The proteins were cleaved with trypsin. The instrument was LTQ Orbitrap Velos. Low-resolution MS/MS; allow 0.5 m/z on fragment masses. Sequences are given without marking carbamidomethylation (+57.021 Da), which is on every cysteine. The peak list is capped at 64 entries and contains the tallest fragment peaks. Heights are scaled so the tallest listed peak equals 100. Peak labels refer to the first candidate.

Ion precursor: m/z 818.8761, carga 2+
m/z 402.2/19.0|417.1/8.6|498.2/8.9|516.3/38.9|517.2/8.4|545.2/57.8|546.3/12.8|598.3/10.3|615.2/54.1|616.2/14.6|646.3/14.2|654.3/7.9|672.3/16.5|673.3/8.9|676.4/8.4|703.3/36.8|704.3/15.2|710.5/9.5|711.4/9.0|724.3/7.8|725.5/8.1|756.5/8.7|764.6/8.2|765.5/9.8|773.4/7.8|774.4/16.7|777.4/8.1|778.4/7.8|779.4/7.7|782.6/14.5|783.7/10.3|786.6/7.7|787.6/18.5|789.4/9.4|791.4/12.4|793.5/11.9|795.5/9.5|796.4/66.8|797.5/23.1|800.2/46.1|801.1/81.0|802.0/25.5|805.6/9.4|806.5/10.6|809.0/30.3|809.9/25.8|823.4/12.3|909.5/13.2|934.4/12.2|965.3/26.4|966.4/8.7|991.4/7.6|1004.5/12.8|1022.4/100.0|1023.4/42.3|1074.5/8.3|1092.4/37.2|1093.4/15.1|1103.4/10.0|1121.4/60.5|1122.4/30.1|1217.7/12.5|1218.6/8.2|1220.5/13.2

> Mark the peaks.
417.1	b4
498.2	b5-H2O
516.3	b5
517.2	b5 13C
545.2	y5
546.3	y5 13C
615.2	b6
616.2	b6 13C
646.3	y6
654.3	b7-H2O
672.3	b7
673.3	b7 13C
676.4	y13++
703.3	y7
704.3	y7 13C
791.4	a8
934.4	b9
965.3	y9
966.4	y9 13C
991.4	b10
1022.4	y10
1023.4	y10 13C
1074.5	b11-H2O
1092.4	b11
1093.4	b11 13C
1121.4	y11
1122.4	y11 13C
1220.5	y12

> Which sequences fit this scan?
ADVMVVGFDGTPDGEK (99%)

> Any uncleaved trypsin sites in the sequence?
There are none.

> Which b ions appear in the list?
b4, b5, b6, b7, b9, b10 and b11.

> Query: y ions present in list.
y5, y6, y7, y9, y10, y11, y12 and y13.